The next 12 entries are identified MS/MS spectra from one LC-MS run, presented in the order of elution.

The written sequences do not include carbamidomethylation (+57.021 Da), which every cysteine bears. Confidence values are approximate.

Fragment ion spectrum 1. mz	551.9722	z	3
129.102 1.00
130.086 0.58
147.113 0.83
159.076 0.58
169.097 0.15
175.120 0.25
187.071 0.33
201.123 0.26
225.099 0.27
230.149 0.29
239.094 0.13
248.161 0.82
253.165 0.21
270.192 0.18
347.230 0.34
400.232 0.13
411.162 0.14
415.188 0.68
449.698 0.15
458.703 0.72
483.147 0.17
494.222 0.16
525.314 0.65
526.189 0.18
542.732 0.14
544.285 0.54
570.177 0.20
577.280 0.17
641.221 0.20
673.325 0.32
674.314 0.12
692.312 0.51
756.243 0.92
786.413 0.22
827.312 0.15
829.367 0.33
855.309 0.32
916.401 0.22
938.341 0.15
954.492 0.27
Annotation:
175.120	y1
400.232	y3
544.285	y5
673.325	y6
786.413	y7
201.123	a2
Suggested sequence: VEKNKTPALEGSPQR
Confidence: fairly confident, 90%
Precursor error: +6.2 ppm
Share of listed intensity explained: 12%
Backbone bonds with an ion: 5 of 14
Protein: Small ribosomal subunit protein uS12 (rpsL, A0ABY6ICX0)

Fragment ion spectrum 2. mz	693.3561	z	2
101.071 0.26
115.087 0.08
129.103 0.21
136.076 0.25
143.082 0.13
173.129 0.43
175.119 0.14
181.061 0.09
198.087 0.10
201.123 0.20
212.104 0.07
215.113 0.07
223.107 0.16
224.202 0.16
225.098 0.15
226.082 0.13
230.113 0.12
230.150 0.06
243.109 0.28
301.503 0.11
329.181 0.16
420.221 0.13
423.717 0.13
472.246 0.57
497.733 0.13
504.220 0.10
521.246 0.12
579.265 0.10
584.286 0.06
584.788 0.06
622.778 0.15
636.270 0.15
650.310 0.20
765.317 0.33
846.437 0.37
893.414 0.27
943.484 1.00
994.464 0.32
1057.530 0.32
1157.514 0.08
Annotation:
175.119	y1
420.221	y4
650.310	y6
846.437	y8
423.717	y8^2
943.484	y9
472.246	y9^2
1057.530	y10
201.123	b2
329.181	b3
584.286	y11-H2O^2
584.788	y11-NH3^2
173.129	a2
212.104	NP internal
215.113	QN-CO internal
243.109	QN internal
101.071	imm Q
Suggested sequence: TVQNPPVTEGSTR
Confidence: confident, 99%
Precursor error: +2.2 ppm
Share of listed intensity explained: 56%
Backbone bonds with an ion: 7 of 12

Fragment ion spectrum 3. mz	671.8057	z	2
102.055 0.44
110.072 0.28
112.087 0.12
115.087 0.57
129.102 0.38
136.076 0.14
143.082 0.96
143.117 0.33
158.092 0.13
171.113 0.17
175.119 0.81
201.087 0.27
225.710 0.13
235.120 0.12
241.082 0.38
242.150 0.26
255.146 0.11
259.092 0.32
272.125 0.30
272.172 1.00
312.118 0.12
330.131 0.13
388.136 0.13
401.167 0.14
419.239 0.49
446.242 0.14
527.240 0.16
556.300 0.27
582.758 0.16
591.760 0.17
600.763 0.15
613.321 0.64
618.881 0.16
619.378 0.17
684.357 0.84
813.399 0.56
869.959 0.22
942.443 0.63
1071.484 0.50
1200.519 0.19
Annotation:
175.119	y1
272.172	y2
419.239	y3
556.300	y4
613.321	y5
684.357	y6
813.399	y7
942.443	y8
1071.484	y9
1200.519	y10
600.763	y10^2
143.082	b2
272.125	b3
401.167	b4
158.092	y1-NH3
255.146	y2-NH3
527.240	y9-H2O^2
591.760	y10-H2O^2
115.087	a2
201.087	AE internal
241.082	EE-H2O internal
259.092	EE internal
312.118	AEE-H2O internal
330.131	AEE internal
388.136	EEE internal
102.055	imm E
110.072	imm H
112.087	imm R-NH3
Suggested sequence: AAEEEEAGHFPR
Confidence: confident, 99%
Precursor error: +1.4 ppm
Share of listed intensity explained: 82%
Backbone bonds with an ion: 10 of 11

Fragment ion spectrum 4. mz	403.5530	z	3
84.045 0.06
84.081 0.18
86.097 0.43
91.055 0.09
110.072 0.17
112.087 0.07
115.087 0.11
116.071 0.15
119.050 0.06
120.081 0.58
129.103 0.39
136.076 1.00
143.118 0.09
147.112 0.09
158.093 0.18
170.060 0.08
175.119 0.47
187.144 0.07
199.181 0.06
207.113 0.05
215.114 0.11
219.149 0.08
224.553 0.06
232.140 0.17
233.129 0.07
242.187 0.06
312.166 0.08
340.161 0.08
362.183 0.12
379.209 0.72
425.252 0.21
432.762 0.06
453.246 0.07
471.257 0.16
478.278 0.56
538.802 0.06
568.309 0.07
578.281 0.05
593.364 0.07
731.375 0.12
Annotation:
175.119	y1
232.140	y2
379.209	y3
478.278	y4
242.187	b2
471.257	b5
568.309	b6
731.375	b7
158.093	y1-NH3
215.114	y2-NH3
362.183	y3-NH3
453.246	b5-H2O
84.081	imm K-NH3
86.097	imm L/I
112.087	imm R-NH3
120.081	imm F
136.076	imm Y
Suggested sequence: LKGGDPYVFGR
Confidence: fairly confident, 95%
Precursor error: +1.8 ppm
Share of listed intensity explained: 69%
Backbone bonds with an ion: 7 of 10
Protein: Uroporphyrinogen-III C-methyltransferase (cobA, A0ABY6I2D4)

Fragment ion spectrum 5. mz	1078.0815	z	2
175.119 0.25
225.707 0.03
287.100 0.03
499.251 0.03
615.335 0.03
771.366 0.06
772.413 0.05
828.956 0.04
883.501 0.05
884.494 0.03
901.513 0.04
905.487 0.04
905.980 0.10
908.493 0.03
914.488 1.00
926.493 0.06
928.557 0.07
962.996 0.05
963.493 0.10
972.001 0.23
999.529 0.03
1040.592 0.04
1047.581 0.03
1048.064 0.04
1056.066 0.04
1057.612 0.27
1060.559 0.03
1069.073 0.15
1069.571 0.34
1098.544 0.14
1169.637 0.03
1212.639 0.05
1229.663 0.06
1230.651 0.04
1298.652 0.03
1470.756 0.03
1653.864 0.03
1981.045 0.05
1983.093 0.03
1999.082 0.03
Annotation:
175.119	y1
1057.612	y10
1229.663	y12
615.335	y12^2
772.413	y15^2
828.956	y16^2
914.488	y18^2
972.001	y19^2
499.251	b5
926.493	b9
1098.544	b11
1981.045	b20
1040.592	y10-NH3
1212.639	y12-NH3
905.487	y18-H2O^2
905.980	y18-NH3^2
962.996	y19-H2O^2
963.493	y19-NH3^2
908.493	b9-H2O
1069.073	p-H2O^2
1069.571	p-NH3^2
287.100	DGN internal
Suggested sequence: VLDGNLGKEGDEATGVAVVRR
Confidence: fairly confident, 90%
Precursor error: +4.2 ppm
Share of listed intensity explained: 83%
Backbone bonds with an ion: 7 of 20

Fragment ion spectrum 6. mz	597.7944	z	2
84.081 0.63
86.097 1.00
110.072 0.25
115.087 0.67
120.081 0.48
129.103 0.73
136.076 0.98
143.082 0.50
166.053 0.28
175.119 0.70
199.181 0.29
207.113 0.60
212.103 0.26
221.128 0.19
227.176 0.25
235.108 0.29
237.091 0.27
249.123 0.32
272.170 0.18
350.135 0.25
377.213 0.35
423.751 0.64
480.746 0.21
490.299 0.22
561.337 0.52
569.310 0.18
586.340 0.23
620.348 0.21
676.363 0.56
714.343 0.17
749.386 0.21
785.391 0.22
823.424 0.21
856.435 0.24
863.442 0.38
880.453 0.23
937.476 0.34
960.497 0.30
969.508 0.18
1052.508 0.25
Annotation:
175.119	y1
377.213	y3
490.299	y4
561.337	y5
676.363	y6
823.424	y7
880.453	y8
937.476	y9
1052.508	y10
143.082	b2
115.087	a2
86.097	imm L/I
120.081	imm F
Suggested sequence: AADGGFDAITTR
Confidence: confident, 99%
Precursor error: +5.5 ppm
Share of listed intensity explained: 40%
Backbone bonds with an ion: 9 of 11

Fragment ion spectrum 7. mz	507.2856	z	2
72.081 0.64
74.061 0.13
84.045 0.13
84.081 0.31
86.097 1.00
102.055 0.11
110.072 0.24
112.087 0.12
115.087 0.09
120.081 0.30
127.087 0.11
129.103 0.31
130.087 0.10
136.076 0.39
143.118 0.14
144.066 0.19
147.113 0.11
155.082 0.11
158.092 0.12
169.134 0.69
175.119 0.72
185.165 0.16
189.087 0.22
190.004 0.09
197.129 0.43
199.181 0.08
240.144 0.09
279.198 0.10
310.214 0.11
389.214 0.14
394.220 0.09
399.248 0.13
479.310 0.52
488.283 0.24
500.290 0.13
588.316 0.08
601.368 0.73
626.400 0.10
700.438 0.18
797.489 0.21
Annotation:
175.119	y1
389.214	y3
488.283	y4
601.368	y5
700.438	y6
797.489	y7
399.248	y7^2
158.092	y1-NH3
189.087	a2
169.134	PV-CO internal
197.129	PV internal
310.214	PVL internal
72.081	imm V
74.061	imm T
86.097	imm L/I
112.087	imm R-NH3
Suggested sequence: DTPVLVVDR
Confidence: confident, 99%
Precursor error: +1.3 ppm
Share of listed intensity explained: 59%
Backbone bonds with an ion: 6 of 8
Protein: Zinc-dependent metalloprotease (OGH68_20405, A0ABY6I997)

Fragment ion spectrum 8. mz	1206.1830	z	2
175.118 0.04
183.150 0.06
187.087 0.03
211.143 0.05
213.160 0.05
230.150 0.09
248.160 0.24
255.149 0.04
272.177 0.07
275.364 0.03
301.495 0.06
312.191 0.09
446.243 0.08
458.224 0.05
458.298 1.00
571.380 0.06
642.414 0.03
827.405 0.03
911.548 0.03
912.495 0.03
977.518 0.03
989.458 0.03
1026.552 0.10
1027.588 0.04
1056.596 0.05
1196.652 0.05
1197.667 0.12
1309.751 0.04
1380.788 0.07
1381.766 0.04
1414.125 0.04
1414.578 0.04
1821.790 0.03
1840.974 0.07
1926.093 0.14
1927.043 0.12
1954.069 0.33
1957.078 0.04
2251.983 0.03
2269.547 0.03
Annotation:
248.160	y2
458.298	y4
571.380	y5
642.414	y6
1056.596	y20^2
911.548	b8
1026.552	b9
1196.652	b11
1309.751	b12
1380.788	b13
1840.974	b18
1954.069	b19
977.518	b19^2
230.150	y2-H2O
912.495	b18-NH3^2
1197.667	p-NH3^2
183.150	IP-CO internal
211.143	IP internal
213.160	LV internal
312.191	PIT internal
Suggested sequence: ALDKLVRDDAVLASNTSAIPITK
Confidence: fairly confident, 90%
Precursor error: +3.4 ppm
Share of listed intensity explained: 72%
Backbone bonds with an ion: 10 of 22
Protein: 3-hydroxyacyl-CoA dehydrogenase family protein (OGH68_25120, A0ABY6IE16)

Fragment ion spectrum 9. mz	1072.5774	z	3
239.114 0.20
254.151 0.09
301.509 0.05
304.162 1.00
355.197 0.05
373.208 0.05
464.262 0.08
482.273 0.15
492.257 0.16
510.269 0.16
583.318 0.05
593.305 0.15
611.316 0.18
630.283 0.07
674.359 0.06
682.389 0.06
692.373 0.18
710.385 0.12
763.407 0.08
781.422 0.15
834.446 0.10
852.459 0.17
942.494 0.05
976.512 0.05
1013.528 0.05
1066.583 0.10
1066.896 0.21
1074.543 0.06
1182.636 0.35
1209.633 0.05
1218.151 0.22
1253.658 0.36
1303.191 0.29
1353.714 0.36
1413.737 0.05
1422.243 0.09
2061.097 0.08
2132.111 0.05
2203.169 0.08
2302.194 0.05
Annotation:
304.162	y2
630.283	y5
1182.636	y21^2
1218.151	y22^2
1253.658	y23^2
1303.191	y24^2
1353.714	y25^2
1422.243	y26^2
373.208	b4
510.269	b5
611.316	b6
710.385	b7
781.422	b8
852.459	b9
1209.633	y22-NH3^2
1413.737	y26-NH3^2
254.151	b3-H2O
355.197	b4-H2O
492.257	b5-H2O
593.305	b6-H2O
692.373	b7-H2O
763.407	b8-H2O
834.446	b9-H2O
482.273	a5
583.318	a6
682.389	a7
1066.583	p-H2O^3
1066.896	p-NH3^3
239.114	TH internal
Suggested sequence: GTLTHTVAAPIEIVKGEEGVLNVTRPNDER
Confidence: fairly confident, 90%
Precursor error: +4.9 ppm
Share of listed intensity explained: 89%
Backbone bonds with an ion: 8 of 29
Protein: Large ribosomal subunit protein uL6 (rplF, A0ABY6IA43)

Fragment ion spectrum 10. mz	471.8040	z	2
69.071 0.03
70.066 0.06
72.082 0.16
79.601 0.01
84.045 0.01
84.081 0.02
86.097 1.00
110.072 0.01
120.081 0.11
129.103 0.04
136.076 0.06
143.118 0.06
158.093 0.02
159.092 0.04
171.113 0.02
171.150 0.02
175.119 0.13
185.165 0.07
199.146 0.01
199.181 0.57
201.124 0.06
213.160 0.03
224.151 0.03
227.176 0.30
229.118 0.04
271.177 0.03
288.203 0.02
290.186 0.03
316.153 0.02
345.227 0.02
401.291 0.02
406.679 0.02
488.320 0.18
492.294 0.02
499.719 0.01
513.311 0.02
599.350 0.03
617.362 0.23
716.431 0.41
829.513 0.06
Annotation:
175.119	y1
288.203	y2
401.291	y3
488.320	y4
617.362	y5
716.431	y6
829.513	y7
227.176	b2
158.093	y1-NH3
271.177	y2-NH3
599.350	y5-H2O
199.181	a2
185.165	LV-CO internal
201.124	SL internal
213.160	LV internal
229.118	VE internal
316.153	VES internal
72.082	imm V
84.045	imm E-H2O
86.097	imm L/I
Suggested sequence: ILVESLLR
Confidence: confident, 99%
Precursor error: +2.6 ppm
Share of listed intensity explained: 84%
Backbone bonds with an ion: 7 of 7

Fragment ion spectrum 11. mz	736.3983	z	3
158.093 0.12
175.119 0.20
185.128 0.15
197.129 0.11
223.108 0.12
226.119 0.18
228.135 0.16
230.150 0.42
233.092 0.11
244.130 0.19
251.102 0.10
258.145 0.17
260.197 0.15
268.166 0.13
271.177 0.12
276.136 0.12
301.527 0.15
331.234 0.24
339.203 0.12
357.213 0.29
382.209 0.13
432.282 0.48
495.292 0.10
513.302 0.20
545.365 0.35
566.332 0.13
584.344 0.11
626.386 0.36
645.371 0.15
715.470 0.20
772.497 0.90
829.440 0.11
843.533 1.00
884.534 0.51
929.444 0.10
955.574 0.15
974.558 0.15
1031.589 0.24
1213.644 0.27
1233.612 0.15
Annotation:
260.197	y2
331.234	y3
432.282	y4
545.365	y5
715.470	y7
772.497	y8
843.533	y9
974.558	y10
1031.589	y11
244.130	b2
357.213	b3
626.386	b6
1233.612	b12
226.119	b2-H2O
339.203	b3-H2O
185.128	AL internal
223.108	YS-CO internal
228.135	GGI internal
233.092	YS-H2O internal
251.102	YS internal
Suggested sequence: DKIIGVYSANDGMAGGIITALK
Confidence: confident, 99%
Precursor error: +2.9 ppm
Share of listed intensity explained: 62%
Backbone bonds with an ion: 12 of 21
Protein: Substrate-binding domain-containing protein (OGH68_29060, A0ABY6IDM4)

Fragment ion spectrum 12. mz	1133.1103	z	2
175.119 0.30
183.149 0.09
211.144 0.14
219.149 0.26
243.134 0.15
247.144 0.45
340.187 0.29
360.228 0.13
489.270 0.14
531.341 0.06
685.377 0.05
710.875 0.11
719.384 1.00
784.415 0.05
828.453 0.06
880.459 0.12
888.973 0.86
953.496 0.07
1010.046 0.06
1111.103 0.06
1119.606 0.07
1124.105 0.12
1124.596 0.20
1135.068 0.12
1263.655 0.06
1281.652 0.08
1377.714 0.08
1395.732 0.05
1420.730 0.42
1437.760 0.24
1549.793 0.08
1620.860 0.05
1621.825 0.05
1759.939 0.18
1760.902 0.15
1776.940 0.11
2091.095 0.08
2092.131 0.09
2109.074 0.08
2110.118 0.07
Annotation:
175.119	y1
531.341	y4
1437.760	y13
719.384	y13^2
1776.940	y16
888.973	y16^2
953.496	y17^2
1010.046	y18^2
247.144	b2
360.228	b3
489.270	b4
828.453	b7
2091.095	b19
685.377	y6-NH3
1420.730	y13-NH3
710.875	y13-NH3^2
880.459	y16-NH3^2
219.149	a2
1124.105	p-H2O^2
1124.596	p-NH3^2
183.149	PL-CO internal
211.144	PL internal
243.134	IE internal
340.187	IEP internal
Suggested sequence: FVIEPLEPGFGYTLGNSLRR
Confidence: fairly confident, 90%
Precursor error: +4.7 ppm
Share of listed intensity explained: 81%
Backbone bonds with an ion: 6 of 19
Protein: DNA-directed RNA polymerase subunit alpha (rpoA, A0ABY6IA33)

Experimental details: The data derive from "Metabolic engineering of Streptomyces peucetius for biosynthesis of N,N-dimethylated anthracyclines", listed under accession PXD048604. In terms of species, the sample is from Streptomyces peucetius subsp. caesius. Digestion of the proteins employed trypsin. Recorded with HCD fragmentation (instrument: Q Exactive HF).